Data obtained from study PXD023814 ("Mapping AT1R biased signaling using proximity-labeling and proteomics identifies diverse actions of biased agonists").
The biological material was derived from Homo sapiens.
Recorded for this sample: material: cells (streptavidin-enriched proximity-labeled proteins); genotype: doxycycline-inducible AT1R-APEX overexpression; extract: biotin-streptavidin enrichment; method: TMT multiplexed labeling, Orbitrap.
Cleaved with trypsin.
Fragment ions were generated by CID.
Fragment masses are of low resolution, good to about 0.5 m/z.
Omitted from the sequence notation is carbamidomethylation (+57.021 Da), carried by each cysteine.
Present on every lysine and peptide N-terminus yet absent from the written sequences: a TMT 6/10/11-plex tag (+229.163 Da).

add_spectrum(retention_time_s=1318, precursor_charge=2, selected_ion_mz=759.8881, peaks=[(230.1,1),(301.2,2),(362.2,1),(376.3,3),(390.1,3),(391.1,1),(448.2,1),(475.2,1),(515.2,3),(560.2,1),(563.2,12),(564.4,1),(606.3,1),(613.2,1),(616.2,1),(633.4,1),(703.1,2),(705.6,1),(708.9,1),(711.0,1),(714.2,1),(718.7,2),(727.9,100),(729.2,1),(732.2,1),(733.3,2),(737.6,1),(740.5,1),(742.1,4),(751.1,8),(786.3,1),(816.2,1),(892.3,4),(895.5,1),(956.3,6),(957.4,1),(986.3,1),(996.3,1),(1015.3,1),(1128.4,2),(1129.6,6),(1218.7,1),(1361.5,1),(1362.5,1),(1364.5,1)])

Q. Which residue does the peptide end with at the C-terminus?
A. K (lysine).

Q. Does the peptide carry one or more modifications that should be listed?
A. Yes, modified as follows: oxidation on M8.

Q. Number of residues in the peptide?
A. Residue count: 9.

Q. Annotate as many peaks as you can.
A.
376.3	y1
563.2	b3
956.3	y6
957.4	y6+i

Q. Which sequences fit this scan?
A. AFDCTATM[Oxidation]K - 99%